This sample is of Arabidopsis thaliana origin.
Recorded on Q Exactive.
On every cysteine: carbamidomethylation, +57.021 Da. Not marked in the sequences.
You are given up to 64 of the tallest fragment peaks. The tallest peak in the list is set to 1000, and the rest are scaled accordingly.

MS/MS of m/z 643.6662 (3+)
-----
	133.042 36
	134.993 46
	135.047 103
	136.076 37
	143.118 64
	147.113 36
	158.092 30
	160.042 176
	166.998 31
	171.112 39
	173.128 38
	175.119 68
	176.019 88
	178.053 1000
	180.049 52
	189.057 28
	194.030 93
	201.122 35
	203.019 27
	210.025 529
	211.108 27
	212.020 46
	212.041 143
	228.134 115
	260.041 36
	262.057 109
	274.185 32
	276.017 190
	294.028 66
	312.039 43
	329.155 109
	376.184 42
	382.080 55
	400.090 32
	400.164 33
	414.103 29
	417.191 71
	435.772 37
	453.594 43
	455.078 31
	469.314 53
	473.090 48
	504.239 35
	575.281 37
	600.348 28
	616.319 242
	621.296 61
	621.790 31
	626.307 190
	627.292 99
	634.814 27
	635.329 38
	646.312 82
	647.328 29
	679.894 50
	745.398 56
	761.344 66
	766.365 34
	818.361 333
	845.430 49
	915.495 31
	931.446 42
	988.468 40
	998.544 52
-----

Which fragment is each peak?
y1 +K = 147.113; y3 +ND = 376.184; y4 +Q = 504.239; y5 +A = 575.281; y6 +A = 646.312; y7 +D = 761.344; y8 +G = 818.361; y9 +I = 931.446; y10 +G = 988.468; b2 +VQ = 228.134; b4 +KI = 469.314; b9 = 998.544; b2-NH3 = 211.108; imm C(cam) = 133.042

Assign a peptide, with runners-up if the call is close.
VQKIVVNCGIGDAAQNDK
Estimated confidence: 99%

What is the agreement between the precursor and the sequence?
A theoretical m/z of 643.6668 puts the error at -0.9 ppm.

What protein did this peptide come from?
Large ribosomal subunit protein uL5c (RPL5, O04603), residues 86 to 103.

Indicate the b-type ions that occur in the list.
b2, b4 and b9.

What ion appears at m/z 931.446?
That's y9 at m/z 931.446, in other words the last 9 residues (IGDAAQNDK), charge 1+.